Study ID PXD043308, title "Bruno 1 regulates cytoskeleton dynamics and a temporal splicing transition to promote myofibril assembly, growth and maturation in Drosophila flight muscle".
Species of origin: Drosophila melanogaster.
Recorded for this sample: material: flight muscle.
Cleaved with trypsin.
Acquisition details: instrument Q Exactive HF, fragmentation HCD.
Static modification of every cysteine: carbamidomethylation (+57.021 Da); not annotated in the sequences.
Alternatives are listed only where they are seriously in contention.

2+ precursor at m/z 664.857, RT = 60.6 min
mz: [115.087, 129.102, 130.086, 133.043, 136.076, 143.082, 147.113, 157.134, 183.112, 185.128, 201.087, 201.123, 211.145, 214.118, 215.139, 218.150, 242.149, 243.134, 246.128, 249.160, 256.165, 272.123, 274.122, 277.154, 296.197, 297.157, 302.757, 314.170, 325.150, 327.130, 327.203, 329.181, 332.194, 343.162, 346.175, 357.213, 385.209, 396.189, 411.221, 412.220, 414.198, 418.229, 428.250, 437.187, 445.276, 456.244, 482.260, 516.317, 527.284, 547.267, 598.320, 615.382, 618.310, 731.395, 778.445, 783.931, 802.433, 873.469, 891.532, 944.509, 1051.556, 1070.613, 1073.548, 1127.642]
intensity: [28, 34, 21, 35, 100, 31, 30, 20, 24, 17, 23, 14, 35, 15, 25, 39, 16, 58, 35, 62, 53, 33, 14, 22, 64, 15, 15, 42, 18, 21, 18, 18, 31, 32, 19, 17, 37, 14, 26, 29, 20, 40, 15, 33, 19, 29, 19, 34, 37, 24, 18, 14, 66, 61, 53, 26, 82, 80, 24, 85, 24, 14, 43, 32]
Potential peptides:
1. AALEAAAIAEAEAK	almost certain
Modifications: none | Calculated mass: 1327.6983 Da | Explained intensity: 50% | Bond coverage: 11 of 13 | Observed mass: 1327.699 Da | Order not fixed by the main ion series: A11-E12
Identified fragments:
115.087 → a2
129.102 → y1-H2O
130.086 → y1-NH3
143.082 → b2
147.113 → y1
201.123 → y2-NH3
214.118 → internal AAA
218.150 → y2
256.165 → b3
272.123 → internal EAA
314.170 → internal ALE
327.203 → internal AAAI
329.181 → y3-H2O
343.162 → internal EAAA
357.213 → a4
385.209 → b4
418.229 → y4
428.250 → a5
456.244 → b5
527.284 → b6
547.267 → y5
598.320 → b7
618.310 → y6
731.395 → y7
802.433 → y8
873.469 → y9
944.509 → y10
1073.548 → y11